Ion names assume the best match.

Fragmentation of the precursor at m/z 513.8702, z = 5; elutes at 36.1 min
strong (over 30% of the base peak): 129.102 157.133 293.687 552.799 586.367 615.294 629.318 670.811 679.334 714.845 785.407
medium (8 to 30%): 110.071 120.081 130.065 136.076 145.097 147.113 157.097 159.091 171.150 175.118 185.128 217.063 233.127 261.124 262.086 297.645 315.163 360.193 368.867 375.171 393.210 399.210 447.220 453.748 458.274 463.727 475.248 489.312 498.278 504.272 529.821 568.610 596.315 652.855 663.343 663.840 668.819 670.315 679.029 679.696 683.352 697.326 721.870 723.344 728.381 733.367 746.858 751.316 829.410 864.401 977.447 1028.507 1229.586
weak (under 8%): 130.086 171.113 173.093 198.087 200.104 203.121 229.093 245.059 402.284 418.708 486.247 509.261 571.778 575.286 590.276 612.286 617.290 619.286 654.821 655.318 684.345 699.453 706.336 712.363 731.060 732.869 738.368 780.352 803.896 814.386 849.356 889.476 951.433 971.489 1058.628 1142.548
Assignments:
y1+ +K 147.113
y3+ +VR 402.284
y4+ +S 489.312
y5+ +P 586.367
y5++ 293.687
y6+ +L 699.453
y9+ +PYV 1058.628
y9++ 529.821
y18+++ 679.029
y20+++ +GV 731.060
b2+ +M[+15.9949]N 262.086
b3+ +L 375.171
y1-H2O+ 129.102
y1-NH3+ 130.086
b2-CH4SO+ 198.087
b2-NH3+ 245.059
imm Y 136.076
ID: M[+15.9949]NLGVGAYRDDNGKPYVLPSVRK
Probability correct: 90%
Not ruled out: nothing close
Elemental formula: C112H181N33O34S | Calculated mass: 2564.3169 Da | Intensity explained: 24% | Cleavages seen: 9 of 22 | Precursor neutral mass: 2564.315 Da
Likely co-fragmented peptide: LAQSNGWGVMVSHR [z=3] - y1+ 175.118, b2+ 185.128, y3+ 399.210, y4+ 498.278, y5+ 629.318, y7+ 785.407, b8+ 814.386, y8+ 971.489, y9+ 1028.507, y10+ 1142.548, y11+ 1229.586

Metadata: Organisms in this study: Homo sapiens and Mus musculus. The sample: strain: C57BL/6; material: cerebellum; genotype: wild type; extract: whole tissue lysate (8 M urea); method: Orbitrap Exploris 480. The peptides come from proteins digested with trypsin. Which fragmentation method? HCD.